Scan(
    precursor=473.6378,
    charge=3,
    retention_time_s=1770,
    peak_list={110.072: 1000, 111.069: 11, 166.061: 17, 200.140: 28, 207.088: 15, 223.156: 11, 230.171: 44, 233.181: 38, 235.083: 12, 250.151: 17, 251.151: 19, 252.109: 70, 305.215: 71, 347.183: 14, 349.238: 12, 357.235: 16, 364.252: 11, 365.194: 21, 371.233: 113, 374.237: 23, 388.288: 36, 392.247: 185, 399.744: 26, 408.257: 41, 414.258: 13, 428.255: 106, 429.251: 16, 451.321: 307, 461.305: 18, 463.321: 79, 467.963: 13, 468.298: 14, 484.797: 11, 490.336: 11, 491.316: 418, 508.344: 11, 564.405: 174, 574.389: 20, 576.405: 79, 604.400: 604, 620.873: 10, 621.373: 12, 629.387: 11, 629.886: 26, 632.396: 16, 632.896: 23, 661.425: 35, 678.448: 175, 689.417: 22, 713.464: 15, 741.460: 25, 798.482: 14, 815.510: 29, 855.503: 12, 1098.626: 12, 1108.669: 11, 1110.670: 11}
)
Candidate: [TMTpro]-SVLHNLK[TMTpro] 99%
Share of listed intensity explained: 88%
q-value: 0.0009
Termini: one end was not made by the enzyme
Stretches of unproven order: none
Matched peaks:
  110.07 imm H
  604.40 b3
  491.32 b2
  451.32 y1
  392.25 b1
  678.45 y3
  564.41 y2
  371.23 b4++
  428.26 b5++
  463.32 a2
  576.41 a3
  305.22 tag ion
  252.11 internal HN
  408.26 y4++
  661.43 y3-NH3
  815.51 y4
  399.74 y4-NH3++
  741.46 b4
  365.19 internal LHN
  251.15 internal LH
  713.46 a4
  798.48 y4-NH3
  468.30 p-NH3+++ 13C
  467.96 p-NH3+++
  855.50 b5
  223.16 internal LH-CO
  484.80 b6++
  364.25 a1

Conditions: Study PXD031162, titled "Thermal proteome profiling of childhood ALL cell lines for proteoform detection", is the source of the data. Organism(s): Homo sapiens. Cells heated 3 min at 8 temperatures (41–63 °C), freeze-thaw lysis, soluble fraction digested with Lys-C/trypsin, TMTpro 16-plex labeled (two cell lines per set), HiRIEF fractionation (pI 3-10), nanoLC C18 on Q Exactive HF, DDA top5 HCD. Sample details: material: cells; health: childhood B cell precursor acute lymphoblastic leukemia; extract: soluble protein after heat treatment; fraction: 57. Proteolysis: trypsin. MS/MS on Q Exactive HF, fragmentation by HCD.